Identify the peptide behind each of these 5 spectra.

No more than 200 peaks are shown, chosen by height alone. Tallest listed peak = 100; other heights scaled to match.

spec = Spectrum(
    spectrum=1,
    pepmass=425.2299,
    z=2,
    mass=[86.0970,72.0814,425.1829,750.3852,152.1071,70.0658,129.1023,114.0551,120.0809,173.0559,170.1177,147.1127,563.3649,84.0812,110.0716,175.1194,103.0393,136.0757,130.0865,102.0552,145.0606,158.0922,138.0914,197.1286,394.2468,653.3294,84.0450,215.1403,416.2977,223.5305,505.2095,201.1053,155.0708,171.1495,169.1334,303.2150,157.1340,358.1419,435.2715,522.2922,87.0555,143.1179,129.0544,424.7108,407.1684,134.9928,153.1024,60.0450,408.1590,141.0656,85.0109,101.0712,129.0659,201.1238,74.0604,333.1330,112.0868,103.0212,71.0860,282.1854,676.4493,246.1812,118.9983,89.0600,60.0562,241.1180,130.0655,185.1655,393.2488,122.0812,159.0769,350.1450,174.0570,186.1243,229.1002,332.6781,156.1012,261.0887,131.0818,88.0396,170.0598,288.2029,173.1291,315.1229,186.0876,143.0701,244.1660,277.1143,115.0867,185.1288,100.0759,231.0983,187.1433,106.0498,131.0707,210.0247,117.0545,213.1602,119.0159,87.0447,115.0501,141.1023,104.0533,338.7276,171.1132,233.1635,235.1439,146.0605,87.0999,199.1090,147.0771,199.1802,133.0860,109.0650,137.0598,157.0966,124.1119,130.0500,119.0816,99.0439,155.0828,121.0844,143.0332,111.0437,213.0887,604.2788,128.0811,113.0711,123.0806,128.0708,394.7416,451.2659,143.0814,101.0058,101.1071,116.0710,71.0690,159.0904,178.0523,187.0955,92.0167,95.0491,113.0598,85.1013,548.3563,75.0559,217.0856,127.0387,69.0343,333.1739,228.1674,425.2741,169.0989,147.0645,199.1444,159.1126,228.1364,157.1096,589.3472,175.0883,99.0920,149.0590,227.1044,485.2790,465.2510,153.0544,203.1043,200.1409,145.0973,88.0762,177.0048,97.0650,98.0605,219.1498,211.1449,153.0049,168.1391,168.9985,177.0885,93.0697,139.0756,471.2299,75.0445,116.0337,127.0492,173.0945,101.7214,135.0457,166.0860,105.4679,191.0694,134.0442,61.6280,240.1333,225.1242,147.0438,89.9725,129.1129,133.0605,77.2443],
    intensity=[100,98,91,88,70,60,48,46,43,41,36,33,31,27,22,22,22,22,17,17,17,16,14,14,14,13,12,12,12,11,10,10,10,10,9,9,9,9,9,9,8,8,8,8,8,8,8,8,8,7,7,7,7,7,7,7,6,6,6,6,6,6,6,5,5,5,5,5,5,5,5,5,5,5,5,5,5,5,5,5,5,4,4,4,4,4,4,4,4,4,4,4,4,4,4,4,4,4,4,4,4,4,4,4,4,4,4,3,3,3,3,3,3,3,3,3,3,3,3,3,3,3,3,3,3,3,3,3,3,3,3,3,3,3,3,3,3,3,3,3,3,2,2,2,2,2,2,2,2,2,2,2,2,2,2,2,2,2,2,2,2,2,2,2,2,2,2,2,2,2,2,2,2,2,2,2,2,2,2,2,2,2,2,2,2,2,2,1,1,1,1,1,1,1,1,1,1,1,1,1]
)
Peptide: VPMEFVK
Certainty: 0.99
Molecular formula: C40H64N8O10S
Annotated peaks: {"70.07": "immonium P", "71.07": "immonium P M+1", "72.08": "immonium V", "84.05": "immonium E-H2O", "84.08": "immonium K-NH3", "101.11": "immonium K", "102.06": "immonium E", "104.05": "immonium M", "120.08": "immonium F", "121.08": "immonium F M+1", "129.10": "y(1)-H2O", "130.09": "y(1)-NH3", "147.11": "y(1)", "169.13": "a(2)", "197.13": "b(2)", "246.18": "y(2)", "358.14": "int. PME", "393.25": "y(3)", "408.16": "int. MEF", "505.21": "int. PMEF", "522.29": "y(4)", "604.28": "b(5)", "653.33": "y(5)", "750.39": "y(6)"}

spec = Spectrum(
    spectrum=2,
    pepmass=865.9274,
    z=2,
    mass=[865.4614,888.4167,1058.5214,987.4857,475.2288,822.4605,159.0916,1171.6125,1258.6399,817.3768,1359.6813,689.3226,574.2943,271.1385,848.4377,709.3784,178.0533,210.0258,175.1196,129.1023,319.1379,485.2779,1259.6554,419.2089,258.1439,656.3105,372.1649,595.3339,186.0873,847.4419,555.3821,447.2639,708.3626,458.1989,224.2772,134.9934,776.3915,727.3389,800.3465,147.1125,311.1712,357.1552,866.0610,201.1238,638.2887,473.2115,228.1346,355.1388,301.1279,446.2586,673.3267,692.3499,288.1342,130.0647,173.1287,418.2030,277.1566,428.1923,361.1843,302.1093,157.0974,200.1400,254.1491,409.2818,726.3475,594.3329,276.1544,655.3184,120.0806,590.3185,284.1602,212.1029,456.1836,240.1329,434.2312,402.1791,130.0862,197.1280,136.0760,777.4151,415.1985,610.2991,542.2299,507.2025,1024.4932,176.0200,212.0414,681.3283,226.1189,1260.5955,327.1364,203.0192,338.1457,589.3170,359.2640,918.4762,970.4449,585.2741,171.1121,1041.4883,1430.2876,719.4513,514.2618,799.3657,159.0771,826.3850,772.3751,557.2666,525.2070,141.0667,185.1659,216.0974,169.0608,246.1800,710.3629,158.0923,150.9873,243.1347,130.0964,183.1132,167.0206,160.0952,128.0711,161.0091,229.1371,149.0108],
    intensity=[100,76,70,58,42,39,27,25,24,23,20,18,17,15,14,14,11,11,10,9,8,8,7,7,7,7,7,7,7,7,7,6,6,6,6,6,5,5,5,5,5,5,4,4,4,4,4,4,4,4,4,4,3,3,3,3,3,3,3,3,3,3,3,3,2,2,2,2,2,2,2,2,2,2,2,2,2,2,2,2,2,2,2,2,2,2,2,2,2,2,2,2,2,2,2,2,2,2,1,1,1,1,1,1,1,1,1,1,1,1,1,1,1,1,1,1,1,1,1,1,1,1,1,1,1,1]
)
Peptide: ANWTSLAVAQDVNGER
Certainty: 0.99
Molecular formula: C73H115N23O26
Annotated peaks: {"158.09": "a(2)", "159.09": "immonium W", "160.10": "immonium W M+1", "169.06": "b(2)-NH3", "171.11": "int. AV", "173.13": "int. SL-CO", "175.12": "y(1)", "183.11": "int. SL-H2O", "186.09": "b(2)", "201.12": "int. SL", "271.14": "int. VNG", "288.13": "int. WT", "301.13": "int. NW", "355.14": "b(3)-NH3", "361.18": "y(3)", "372.16": "b(3)", "402.18": "int. NWT", "456.18": "b(4)-NH3", "458.20": "y(4)-NH3", "473.21": "b(4)", "475.23": "y(4)", "542.23": "b(5)-H2O", "557.27": "y(5)-NH3", "574.29": "y(5)", "655.32": "b(6)-H2O", "656.31": "b(6)-NH3", "673.33": "b(6)", "689.32": "y(6)", "726.35": "b(7)-H2O", "727.34": "b(7)-NH3", "799.37": "y(7)-H2O", "800.35": "y(7)-NH3", "817.38": "y(7)", "888.42": "y(8)", "970.44": "y(9)-NH3", "987.49": "y(9)", "1041.49": "y(10)-NH3", "1058.52": "y(10)", "1171.61": "y(11)", "1258.64": "y(12)", "1359.68": "y(13)"}

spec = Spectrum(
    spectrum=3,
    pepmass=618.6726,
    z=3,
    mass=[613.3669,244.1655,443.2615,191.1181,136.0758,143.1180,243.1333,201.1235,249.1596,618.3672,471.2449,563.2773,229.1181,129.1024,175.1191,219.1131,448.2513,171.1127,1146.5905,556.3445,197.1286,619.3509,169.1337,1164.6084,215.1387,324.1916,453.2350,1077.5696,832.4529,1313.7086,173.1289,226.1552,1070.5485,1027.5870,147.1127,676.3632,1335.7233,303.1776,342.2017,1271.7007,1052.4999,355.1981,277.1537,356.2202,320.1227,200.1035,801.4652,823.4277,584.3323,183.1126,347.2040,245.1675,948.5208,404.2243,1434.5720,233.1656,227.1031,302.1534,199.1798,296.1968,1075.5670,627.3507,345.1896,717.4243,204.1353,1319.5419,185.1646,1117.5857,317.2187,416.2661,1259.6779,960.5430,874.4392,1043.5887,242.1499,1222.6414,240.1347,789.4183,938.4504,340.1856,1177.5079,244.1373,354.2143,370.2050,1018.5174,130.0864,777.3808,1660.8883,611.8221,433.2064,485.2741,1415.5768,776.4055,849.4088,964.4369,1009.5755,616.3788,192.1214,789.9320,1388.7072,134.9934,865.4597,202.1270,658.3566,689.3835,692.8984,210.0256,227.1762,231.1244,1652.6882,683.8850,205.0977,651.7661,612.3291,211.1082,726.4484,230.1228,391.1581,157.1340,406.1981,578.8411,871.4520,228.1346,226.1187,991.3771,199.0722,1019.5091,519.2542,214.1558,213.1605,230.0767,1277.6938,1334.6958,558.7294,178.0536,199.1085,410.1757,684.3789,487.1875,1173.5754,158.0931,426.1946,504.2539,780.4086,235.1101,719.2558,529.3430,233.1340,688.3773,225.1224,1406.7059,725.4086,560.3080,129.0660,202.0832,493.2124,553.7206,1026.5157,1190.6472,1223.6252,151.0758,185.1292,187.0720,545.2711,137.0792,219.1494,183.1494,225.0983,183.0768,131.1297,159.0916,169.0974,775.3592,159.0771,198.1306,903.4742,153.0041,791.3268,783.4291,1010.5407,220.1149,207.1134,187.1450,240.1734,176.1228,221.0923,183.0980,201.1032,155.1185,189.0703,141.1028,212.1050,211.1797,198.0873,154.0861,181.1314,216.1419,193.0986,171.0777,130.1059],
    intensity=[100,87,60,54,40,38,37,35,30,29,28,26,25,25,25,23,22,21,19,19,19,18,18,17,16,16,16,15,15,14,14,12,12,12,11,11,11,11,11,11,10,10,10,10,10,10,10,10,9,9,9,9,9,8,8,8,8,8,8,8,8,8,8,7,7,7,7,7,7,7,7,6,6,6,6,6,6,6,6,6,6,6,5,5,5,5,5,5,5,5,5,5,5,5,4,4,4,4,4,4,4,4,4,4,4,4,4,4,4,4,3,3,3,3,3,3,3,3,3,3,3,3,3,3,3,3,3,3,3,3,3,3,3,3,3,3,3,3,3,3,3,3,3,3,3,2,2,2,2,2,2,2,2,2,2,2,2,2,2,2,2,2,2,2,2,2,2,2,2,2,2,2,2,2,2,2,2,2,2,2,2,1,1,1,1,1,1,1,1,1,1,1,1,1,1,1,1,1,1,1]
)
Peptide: YLEILFDKDTSIIGAR
Certainty: 0.90
Molecular formula: C85H136N20O26
Annotated peaks: {"136.08": "immonium Y", "137.08": "immonium Y M+1", "158.09": "y(1)-NH3", "175.12": "y(1)", "176.12": "y(1) M+1", "249.16": "a(2)", "277.15": "b(2)", "303.18": "y(3)", "406.20": "b(3)", "416.27": "y(4)", "529.34": "y(5)", "611.82": "y(11)²⁺", "612.33": "y(11)²⁺ M+1", "616.38": "y(6)", "717.42": "y(7)", "776.41": "b(13)²⁺", "789.42": "y(14)²⁺", "832.45": "y(8)", "960.54": "y(9)", "1075.57": "y(10)", "1222.64": "y(11)", "1335.72": "y(12)"}

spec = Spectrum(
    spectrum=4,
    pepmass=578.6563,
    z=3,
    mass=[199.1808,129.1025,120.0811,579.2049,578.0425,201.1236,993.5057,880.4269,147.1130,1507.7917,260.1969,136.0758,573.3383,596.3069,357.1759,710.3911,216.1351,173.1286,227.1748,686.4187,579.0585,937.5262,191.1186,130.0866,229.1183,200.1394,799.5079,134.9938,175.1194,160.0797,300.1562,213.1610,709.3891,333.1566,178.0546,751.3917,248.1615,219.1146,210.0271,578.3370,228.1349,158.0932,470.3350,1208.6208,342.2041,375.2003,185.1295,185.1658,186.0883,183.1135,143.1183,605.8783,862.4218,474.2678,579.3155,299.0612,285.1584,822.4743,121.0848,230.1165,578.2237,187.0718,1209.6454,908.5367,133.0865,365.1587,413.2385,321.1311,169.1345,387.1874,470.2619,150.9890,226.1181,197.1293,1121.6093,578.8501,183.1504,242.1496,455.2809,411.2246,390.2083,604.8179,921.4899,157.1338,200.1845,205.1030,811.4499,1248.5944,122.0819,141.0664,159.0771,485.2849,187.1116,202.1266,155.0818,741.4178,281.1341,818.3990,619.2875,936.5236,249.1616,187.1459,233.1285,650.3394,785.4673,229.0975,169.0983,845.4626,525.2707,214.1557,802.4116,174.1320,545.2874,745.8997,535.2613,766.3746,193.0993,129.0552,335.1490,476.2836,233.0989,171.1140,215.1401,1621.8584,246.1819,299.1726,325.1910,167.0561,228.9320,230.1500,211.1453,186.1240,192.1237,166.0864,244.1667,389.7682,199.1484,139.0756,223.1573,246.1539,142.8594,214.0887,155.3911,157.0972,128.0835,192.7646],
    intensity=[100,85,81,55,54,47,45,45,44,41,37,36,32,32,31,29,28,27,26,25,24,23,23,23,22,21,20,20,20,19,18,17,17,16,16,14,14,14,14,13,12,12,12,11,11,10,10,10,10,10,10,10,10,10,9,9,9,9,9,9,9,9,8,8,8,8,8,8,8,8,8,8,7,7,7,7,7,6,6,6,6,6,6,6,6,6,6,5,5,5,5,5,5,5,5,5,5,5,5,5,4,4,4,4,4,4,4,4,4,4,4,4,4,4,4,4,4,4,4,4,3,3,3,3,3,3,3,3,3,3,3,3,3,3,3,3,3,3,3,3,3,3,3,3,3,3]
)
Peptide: LIDAISKIETSSTDLK
Certainty: 0.99
Molecular formula: C75H132N18O28
Annotated peaks: {"129.10": "y(1)-H2O", "130.09": "y(1)-NH3", "147.11": "y(1)", "199.18": "a(2)", "200.18": "a(2) M+1", "227.17": "b(2)", "260.20": "y(2)", "300.16": "int. IDA", "342.20": "b(3)", "387.19": "int. DAIS", "413.24": "b(4)", "545.29": "y(5)-H2O", "596.31": "y(11)-NH3²⁺", "604.82": "y(11)²⁺", "650.34": "y(6)", "751.39": "y(7)", "802.41": "y(15)-NH3²⁺", "862.42": "y(8)-H2O", "880.43": "y(8)", "993.51": "y(9)", "1121.61": "y(10)", "1208.62": "y(11)", "1507.79": "y(14)"}

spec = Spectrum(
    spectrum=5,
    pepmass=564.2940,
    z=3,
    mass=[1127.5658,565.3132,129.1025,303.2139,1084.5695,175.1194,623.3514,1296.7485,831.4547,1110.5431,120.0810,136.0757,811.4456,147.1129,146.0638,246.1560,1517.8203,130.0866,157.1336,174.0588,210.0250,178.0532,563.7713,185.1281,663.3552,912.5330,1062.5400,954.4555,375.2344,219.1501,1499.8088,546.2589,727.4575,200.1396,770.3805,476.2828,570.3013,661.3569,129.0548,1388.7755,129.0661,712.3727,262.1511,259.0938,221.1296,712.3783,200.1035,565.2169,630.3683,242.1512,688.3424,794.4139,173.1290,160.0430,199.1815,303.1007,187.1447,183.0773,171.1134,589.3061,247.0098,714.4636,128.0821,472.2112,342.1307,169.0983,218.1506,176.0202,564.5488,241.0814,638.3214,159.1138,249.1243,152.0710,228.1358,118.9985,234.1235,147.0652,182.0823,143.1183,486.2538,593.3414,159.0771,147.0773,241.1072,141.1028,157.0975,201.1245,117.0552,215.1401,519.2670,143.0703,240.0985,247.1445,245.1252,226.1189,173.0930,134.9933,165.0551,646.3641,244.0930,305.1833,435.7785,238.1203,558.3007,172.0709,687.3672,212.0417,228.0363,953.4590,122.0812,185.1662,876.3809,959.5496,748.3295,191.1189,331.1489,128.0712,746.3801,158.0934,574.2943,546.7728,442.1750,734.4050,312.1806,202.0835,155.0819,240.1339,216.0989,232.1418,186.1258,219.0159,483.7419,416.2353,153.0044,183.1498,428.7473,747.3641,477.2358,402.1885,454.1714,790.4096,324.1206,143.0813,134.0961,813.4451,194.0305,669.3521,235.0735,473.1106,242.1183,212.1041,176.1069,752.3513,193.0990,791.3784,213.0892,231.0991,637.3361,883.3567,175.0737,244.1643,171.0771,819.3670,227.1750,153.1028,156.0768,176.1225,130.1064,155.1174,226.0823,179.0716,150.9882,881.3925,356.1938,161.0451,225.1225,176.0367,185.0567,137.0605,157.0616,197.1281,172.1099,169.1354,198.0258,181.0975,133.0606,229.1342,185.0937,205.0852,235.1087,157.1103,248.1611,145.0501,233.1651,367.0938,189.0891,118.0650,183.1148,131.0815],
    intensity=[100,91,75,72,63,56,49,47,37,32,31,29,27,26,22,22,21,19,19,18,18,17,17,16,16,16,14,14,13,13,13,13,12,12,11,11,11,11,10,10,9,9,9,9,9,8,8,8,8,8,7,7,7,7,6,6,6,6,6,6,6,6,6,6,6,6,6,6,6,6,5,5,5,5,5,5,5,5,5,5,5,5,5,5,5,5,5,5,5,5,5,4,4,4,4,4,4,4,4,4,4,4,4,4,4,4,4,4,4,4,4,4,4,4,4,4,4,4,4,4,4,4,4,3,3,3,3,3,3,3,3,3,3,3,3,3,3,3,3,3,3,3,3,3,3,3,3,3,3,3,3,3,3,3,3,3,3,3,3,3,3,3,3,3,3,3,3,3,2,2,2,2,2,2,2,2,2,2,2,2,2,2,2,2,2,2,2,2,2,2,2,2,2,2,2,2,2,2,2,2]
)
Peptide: (ac)-MEETAKKPASATVSAK
Certainty: 0.99
Molecular formula: C71H123N19O26S
Annotated peaks: {"129.10": "y(1)-H2O", "130.09": "y(1)-NH3", "130.11": "y(1)-H2O M+1", "146.06": "a(1)", "147.07": "a(1) M+1", "147.11": "y(1)", "174.06": "b(1)", "200.14": "y(2)-H2O", "201.12": "y(2)-NH3", "218.15": "y(2)", "303.10": "b(2)", "305.18": "y(3)", "416.24": "y(9)²⁺", "630.37": "y(13)²⁺", "734.41": "y(8)", "813.45": "y(9)-H2O", "831.45": "y(9)", "959.55": "y(10)", "1388.78": "y(14)", "1499.81": "y(15)-H2O", "1517.82": "y(15)"}

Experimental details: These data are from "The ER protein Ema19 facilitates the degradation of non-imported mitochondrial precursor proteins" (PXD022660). The study covers Chlamydomonas reinhardtii and Saccharomyces cerevisiae. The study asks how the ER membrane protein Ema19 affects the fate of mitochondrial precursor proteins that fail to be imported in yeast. Yeast grown in full glucose medium, glass-bead lysis, GFP-Trap pull-down, on-bead trypsin digest, C18 stage tips; 30 cm C18 column, 90 min gradient, Q Exactive HF, data-dependent top15 HCD. Peptides were produced with trypsin as the protease. Mass spectrometer: Q Exactive HF. Peaks come from MaxQuant's processed lists, in which most multiply charged fragments are given as 1+.